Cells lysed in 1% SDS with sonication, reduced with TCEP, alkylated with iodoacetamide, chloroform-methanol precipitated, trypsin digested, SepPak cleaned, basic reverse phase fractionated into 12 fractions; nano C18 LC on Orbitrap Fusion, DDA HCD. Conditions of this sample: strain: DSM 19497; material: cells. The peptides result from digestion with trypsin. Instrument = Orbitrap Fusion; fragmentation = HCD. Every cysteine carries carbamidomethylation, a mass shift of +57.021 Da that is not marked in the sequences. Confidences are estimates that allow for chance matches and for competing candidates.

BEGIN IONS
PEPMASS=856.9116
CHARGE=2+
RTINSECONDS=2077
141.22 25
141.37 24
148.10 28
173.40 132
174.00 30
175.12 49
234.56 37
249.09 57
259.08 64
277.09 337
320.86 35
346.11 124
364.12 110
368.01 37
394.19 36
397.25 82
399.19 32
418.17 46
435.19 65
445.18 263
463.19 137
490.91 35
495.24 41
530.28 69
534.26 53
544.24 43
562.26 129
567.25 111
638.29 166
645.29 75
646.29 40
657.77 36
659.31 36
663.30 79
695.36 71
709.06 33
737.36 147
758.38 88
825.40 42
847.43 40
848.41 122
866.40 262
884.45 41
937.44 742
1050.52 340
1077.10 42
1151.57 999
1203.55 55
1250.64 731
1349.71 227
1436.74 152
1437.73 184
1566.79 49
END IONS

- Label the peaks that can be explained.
  y1 = 175.12 | y4 = 567.25 | y5 = 638.29 | y6 = 737.36 | y7 = 866.40 | y8 = 937.44 | y9 = 1050.52 | y10 = 1151.57 | y11 = 1250.64 | y12 = 1349.71 | y13 = 1436.74 | b2 = 277.09 | b3 = 364.12 | b4 = 463.19 | b5 = 562.26 | b6 = 663.30 | b8 = 847.43 | b2-H2O = 259.08 | b3-H2O = 346.11 | b4-CH4SO = 399.19 | b4-H2O = 445.18 | b5-H2O = 544.24 | b6-H2O = 645.29 | b7-H2O = 758.38 | a2 = 249.09 | a4 = 435.19 | a5 = 534.26 | y13 iso1 = 1437.73

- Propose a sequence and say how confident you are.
  M(ox)ESVVTIAEVANYDR, 0.99

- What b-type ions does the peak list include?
  b2, b3, b4, b5, b6 and b8.

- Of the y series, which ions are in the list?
  y1, y4, y5, y6, y7, y8, y9, y10, y11, y12 and y13.

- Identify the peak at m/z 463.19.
  The ion b4 gives the peak at m/z 463.19; it corresponds to the first 4 residues (MESV), charge 1+.